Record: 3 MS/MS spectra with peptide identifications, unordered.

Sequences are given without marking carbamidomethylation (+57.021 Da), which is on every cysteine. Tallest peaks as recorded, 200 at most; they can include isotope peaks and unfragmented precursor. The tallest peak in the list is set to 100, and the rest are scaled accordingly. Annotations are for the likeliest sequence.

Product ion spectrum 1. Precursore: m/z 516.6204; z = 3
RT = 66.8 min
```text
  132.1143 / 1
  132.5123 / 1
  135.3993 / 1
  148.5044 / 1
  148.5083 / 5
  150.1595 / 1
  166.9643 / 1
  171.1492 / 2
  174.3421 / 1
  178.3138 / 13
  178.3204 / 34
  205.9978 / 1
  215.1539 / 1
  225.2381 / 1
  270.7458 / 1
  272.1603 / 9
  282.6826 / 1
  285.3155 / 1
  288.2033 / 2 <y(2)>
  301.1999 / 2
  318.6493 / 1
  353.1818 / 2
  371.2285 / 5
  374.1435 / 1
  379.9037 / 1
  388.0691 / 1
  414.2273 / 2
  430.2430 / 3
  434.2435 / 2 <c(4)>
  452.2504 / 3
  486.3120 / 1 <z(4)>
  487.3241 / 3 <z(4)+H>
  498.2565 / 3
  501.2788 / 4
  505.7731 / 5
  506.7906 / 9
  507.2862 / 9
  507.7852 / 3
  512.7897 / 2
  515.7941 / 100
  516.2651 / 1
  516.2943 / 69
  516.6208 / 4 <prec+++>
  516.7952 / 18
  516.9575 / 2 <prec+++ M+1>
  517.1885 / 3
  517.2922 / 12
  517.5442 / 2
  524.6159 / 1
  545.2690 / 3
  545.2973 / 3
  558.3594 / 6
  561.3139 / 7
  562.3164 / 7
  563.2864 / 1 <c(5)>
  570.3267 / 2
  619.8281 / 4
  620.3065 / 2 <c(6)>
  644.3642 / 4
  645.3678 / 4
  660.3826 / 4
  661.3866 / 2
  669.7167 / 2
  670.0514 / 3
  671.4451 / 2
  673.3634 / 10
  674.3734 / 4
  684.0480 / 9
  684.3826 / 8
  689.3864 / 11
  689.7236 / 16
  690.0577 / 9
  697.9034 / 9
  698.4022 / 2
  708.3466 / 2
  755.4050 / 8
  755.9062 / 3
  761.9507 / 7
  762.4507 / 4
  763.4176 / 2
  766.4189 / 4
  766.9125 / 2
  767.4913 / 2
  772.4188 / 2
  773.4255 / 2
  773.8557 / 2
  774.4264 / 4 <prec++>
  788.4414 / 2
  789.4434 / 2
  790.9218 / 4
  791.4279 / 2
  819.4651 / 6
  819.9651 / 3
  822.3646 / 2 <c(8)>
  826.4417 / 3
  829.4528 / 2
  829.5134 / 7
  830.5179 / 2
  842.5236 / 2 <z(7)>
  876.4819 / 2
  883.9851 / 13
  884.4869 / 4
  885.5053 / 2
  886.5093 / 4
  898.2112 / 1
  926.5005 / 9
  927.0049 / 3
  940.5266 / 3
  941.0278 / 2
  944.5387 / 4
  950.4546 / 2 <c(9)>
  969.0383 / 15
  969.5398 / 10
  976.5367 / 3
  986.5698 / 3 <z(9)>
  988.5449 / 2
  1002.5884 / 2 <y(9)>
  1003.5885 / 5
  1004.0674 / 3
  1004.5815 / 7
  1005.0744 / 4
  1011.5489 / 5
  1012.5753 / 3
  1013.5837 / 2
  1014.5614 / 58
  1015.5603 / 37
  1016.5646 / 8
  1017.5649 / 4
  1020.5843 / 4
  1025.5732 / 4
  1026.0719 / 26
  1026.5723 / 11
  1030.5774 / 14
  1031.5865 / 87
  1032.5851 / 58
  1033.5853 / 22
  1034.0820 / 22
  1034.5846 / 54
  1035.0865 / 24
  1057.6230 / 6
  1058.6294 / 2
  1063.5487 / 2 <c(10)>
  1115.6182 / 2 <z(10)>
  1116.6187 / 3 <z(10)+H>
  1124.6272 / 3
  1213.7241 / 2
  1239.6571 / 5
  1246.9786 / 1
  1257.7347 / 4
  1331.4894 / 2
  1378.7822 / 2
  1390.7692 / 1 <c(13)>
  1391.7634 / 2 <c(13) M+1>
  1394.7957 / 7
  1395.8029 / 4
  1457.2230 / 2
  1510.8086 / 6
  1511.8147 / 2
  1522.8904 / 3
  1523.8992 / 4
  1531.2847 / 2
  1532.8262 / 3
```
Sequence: M(ox)VGLEGSDKLTILR
Reliability: fairly high
PTMs: oxidation on M1 | Calculated mass: 1546.8389 Da | Precursor error: +0.3 ppm | Explained intensity: 4% | Neutral mass: 1546.839 Da | Residues whose order the peaks leave open: M1-L4, T11-I12

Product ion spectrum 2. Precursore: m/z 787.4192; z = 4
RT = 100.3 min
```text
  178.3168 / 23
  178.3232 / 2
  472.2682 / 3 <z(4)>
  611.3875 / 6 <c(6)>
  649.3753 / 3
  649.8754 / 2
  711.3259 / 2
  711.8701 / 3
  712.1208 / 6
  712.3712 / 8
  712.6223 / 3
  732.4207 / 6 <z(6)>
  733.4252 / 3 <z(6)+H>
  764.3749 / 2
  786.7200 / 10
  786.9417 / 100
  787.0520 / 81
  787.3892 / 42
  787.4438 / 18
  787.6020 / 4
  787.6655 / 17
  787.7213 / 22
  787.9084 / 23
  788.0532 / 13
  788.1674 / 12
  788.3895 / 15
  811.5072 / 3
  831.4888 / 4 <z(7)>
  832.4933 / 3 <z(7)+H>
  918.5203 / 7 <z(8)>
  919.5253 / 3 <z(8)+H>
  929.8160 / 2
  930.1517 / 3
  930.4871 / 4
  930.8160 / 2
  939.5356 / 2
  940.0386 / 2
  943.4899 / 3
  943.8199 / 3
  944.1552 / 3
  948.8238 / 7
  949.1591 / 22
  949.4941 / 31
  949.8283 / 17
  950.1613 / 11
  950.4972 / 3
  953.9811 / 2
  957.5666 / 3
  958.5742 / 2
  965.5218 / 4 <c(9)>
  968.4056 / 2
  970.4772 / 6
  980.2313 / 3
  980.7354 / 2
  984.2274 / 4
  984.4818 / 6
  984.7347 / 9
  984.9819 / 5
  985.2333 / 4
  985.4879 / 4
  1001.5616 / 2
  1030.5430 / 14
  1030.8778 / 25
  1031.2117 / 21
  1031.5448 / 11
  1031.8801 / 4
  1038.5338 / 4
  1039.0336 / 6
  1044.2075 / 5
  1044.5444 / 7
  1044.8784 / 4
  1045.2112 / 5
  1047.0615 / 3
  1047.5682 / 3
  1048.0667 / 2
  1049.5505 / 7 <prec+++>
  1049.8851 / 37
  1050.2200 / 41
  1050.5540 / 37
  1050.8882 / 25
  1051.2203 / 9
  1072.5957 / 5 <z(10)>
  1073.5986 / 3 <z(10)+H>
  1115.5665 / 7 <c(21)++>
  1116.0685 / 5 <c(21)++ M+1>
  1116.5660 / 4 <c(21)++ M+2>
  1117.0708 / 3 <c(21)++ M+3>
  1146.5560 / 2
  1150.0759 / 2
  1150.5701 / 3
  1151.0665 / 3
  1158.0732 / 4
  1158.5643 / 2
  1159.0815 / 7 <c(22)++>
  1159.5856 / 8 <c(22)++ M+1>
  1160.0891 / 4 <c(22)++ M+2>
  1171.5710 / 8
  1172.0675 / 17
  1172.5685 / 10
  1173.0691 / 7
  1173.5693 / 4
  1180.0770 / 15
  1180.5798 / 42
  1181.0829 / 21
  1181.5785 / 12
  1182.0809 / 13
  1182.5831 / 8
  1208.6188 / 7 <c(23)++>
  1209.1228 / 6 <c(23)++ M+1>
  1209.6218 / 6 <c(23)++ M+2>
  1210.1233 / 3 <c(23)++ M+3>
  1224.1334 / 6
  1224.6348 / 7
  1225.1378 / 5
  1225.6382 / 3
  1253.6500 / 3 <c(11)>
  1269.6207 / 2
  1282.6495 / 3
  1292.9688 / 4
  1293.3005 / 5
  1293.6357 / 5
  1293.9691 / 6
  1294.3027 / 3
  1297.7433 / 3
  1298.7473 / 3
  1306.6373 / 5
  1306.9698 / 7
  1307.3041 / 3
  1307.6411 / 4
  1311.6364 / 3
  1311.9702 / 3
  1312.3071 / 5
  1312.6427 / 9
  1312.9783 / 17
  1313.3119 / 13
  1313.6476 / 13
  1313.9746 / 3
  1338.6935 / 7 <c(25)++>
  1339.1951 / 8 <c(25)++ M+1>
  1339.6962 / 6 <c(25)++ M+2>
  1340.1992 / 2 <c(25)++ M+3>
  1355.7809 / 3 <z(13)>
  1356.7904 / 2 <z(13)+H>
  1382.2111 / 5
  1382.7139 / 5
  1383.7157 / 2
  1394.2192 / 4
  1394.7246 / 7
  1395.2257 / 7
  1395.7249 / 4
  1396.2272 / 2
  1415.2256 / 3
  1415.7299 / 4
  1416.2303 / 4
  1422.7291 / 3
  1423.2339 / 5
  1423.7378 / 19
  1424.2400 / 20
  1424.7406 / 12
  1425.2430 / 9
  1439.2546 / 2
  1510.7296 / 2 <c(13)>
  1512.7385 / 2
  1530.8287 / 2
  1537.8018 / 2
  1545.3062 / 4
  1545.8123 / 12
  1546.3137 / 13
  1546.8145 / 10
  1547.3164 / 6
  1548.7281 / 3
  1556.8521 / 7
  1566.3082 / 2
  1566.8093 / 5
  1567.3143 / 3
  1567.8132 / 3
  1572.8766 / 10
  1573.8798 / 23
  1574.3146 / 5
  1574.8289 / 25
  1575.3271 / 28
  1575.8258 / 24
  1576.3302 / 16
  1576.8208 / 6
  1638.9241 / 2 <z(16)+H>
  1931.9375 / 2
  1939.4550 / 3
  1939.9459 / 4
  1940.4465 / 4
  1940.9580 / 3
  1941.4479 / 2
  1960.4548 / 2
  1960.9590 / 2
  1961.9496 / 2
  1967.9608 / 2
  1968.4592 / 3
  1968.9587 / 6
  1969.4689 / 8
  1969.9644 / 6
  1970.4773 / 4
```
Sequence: GPTIKPCPPCKCPAPNLLGGPSVFIFPPK
Reliability: fairly high
PTMs: only the fixed ones | Calculated mass: 3145.6279 Da | Precursor error: +6.3 ppm | Explained intensity: 9% | Neutral mass: 3145.648 Da | Residues whose order the peaks leave open: G1-P6, C7-P9, C10-K11, C12-P13, A14-N16, L17-G19, G20-P21, F24-I25, F26-K29

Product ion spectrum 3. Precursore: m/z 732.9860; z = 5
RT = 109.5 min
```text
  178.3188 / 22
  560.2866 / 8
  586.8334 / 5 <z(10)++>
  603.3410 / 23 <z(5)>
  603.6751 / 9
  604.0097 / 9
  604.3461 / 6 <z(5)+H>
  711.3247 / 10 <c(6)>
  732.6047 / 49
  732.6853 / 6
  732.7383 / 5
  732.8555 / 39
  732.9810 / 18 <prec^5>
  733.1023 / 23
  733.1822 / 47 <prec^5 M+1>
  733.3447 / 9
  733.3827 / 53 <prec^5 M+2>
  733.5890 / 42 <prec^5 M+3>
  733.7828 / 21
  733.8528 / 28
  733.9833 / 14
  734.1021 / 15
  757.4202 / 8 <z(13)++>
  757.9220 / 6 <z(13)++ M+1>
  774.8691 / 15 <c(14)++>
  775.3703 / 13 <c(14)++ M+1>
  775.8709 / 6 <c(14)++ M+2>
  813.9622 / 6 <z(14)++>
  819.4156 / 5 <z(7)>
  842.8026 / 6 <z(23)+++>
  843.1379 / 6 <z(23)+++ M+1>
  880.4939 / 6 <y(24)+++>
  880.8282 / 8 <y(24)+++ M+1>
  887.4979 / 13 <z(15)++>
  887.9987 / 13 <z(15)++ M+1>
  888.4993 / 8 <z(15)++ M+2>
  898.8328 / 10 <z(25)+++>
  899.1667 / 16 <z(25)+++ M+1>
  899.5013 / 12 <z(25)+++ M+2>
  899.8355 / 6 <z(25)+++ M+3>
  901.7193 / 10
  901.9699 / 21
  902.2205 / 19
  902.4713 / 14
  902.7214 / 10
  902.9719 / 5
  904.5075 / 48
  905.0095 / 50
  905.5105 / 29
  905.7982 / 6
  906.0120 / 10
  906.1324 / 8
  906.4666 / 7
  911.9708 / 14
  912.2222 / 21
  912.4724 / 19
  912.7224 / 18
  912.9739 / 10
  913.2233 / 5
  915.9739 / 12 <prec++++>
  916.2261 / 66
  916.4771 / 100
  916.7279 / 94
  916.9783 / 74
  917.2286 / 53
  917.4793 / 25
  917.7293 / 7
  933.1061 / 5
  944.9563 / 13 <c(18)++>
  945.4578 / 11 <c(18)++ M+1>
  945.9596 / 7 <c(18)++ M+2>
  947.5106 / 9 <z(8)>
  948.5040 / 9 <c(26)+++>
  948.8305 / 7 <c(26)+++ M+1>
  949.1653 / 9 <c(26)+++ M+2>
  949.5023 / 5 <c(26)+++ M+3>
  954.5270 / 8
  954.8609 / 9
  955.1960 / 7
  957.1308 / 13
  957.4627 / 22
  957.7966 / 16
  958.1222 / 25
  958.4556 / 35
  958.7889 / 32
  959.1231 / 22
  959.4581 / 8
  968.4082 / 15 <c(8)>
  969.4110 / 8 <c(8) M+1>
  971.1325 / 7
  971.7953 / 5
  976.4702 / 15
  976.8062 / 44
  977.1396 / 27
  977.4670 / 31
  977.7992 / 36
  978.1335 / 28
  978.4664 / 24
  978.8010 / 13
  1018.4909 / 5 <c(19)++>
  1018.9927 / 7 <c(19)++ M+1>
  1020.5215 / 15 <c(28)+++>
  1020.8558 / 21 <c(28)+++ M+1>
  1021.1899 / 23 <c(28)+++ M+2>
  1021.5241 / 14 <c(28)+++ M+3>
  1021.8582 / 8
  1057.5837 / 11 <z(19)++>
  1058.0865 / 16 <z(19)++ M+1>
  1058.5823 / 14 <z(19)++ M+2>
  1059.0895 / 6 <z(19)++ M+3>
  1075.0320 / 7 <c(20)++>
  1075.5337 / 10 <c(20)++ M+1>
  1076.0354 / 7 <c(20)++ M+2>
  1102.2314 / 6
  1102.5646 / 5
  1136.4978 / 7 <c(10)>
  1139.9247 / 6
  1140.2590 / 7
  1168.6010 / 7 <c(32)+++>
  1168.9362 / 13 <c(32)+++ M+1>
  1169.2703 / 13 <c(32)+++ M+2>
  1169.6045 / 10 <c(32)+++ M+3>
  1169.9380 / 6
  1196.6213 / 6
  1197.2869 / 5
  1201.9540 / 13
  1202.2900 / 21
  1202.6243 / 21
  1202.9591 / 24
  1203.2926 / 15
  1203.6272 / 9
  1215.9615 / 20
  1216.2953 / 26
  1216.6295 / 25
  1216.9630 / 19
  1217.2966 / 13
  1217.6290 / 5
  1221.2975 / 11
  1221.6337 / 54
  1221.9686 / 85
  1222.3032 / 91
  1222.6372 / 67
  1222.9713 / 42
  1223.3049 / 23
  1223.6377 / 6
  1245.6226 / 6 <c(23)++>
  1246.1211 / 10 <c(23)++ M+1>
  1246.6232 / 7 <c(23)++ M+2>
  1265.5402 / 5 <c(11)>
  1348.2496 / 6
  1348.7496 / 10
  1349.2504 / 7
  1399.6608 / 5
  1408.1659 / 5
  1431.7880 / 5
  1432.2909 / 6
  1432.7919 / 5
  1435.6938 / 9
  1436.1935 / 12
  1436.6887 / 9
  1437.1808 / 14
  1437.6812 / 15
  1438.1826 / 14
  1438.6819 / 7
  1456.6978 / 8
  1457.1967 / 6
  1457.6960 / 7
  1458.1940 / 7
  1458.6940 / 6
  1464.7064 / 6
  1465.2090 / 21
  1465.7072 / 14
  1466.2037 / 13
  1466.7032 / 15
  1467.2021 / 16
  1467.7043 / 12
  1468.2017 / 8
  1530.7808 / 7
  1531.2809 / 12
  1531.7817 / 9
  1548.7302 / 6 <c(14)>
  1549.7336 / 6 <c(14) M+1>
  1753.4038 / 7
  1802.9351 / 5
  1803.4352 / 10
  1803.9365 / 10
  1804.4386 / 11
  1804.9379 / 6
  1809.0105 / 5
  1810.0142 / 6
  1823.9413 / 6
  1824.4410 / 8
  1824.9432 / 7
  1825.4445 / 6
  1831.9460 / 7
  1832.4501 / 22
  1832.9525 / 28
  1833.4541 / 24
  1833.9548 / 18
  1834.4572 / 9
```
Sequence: THTCPPCPAPELLGGPSVFLFPPKPKDTLMISR
Reliability: fairly high
PTMs: only the fixed ones | Calculated mass: 3659.8666 Da | Precursor error: +7.4 ppm | Explained intensity: 22% | Neutral mass: 3659.894 Da | Residues whose order the peaks leave open: T1-P6, C7-P8, L12-G14, G15-V18, F21-P23, K24-P25, D27-T28, L29-S32

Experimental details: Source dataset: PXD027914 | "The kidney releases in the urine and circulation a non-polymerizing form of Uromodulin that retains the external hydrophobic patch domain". The sample under study is from Homo sapiens. The study asks whether a non-polymerizing form of uromodulin that keeps the external hydrophobic patch (THP+EHP) exists in urine and serum. Uromodulin was immunoprecipitated from human urine (after removing polymerizing THP) or from serum and digested with trypsin or chymotrypsin to map its C terminus by LC-MS/MS with different fragmentation modes. Sample details: method: Orbitrap Fusion Lumos, trypsin digest, EThcD. Proteolysis: trypsin. Fragment ions were generated by EThcD.